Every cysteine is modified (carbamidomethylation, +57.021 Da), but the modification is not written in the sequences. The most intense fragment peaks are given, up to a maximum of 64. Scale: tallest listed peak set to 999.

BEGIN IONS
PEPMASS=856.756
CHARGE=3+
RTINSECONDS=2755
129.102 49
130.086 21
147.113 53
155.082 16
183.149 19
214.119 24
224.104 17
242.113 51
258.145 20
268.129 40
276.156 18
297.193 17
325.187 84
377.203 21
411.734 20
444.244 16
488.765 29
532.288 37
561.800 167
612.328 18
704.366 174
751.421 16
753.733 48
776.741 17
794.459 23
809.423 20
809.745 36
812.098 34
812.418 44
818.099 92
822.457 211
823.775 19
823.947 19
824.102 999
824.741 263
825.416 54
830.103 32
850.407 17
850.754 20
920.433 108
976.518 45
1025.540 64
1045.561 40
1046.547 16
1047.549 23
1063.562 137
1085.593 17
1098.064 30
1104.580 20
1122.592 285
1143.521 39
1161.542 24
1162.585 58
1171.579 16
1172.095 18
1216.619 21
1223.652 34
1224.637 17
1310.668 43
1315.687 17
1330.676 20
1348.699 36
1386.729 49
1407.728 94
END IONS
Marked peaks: 129.102 (y1-H2O), 130.086 (y1-NH3), 147.113 (y1), 155.082 (int. PG), 214.119 (int. GGV), 224.104 (int. PGS-H2O), 242.113 (int. PGS), 258.145 (y2-H2O), 276.156 (y2), 325.187 (b4-H3PO4), 377.203 (y3), 411.734 (b10-H3PO4^2), 488.765 (b12-H3PO4^2), 532.288 (b13-H3PO4^2), 561.800 (y9^2), 612.328 (y10^2), 704.366 (y12^2), 751.421 (b9-H3PO4), 753.733 (y22^3), 809.423 (y6-H2O), 822.457 (b10-H3PO4), 824.102 (p-H3PO4^3), 850.754 (p-H2O^3), 920.433 (b10), 1025.540 (y8), 1047.549 (b22-H3PO4^2), 1063.562 (b13-H3PO4), 1098.064 (b23-H3PO4^2), 1104.580 (y9-H2O), 1122.592 (y9), 1143.521 (b13-H2O), 1161.542 (b13), 1162.585 (b24-H3PO4^2), 1310.668 (y11), 1348.699 (b16-H3PO4), 1407.728 (y12)
Peptide call: AAS[Phospho]LRGGVGAPGSPSTPPTRFFTEK [good, 90%]
Modifications: phosphorylation on S3; Calculated mass: 2567.2534 Da; Intensity explained: 75%; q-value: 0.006; Precursor neutral mass: 2567.246 Da

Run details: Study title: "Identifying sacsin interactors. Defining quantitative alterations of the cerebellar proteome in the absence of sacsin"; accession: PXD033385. Organisms in this study: Homo sapiens and Mus musculus. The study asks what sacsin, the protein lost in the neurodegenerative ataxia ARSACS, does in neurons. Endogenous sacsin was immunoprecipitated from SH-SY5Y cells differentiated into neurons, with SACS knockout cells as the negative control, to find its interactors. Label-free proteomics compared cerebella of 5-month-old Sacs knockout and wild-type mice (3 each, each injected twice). Proteolytic enzyme: trypsin. The spectra were recorded with HCD fragmentation.